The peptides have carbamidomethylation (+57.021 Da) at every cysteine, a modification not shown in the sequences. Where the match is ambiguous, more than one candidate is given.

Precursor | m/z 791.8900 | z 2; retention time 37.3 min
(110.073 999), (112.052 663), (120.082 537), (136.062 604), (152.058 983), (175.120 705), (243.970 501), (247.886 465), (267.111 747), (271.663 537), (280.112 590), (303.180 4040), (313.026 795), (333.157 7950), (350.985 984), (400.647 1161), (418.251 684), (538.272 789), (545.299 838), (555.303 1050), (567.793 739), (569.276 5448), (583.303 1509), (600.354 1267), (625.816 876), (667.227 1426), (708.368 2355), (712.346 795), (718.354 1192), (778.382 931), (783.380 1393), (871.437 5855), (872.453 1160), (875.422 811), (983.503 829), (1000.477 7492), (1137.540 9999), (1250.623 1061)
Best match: FGQIHEYYLEQR
Match confidence: firm, 99%
Mods: none
Molecular formula: C73H103N19O21
Theoretical neutral mass: 1581.7576 Da
Share of listed intensity explained: 75%
Backbone bonds with an ion: 8 of 11
From protein: Testis-specific Y-encoded-like protein 6 (TSPYL6, Q8N831)
Protein positions: 230-241
Order not shown by the fragments: G2-Q3, Y8-E10
Labelled peaks:
* 110.073 = imm H
* 120.082 = imm F
* 175.120 = y1
* 267.111 = HE internal
* 303.180 = y2
* 333.157 = b3
* 569.276 = y8(2+)
* 583.303 = b5
* 625.816 = y9(2+)
* 708.368 = y5
* 712.346 = b6
* 718.354 = y11(2+)
* 783.380 = precursor-NH3(2+)
* 871.437 = y6
* 1000.477 = y7
* 1137.540 = y8
* 1250.623 = y9

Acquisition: This sample is of Homo sapiens origin. Digestion: trypsin. Ions fragmented via HCD.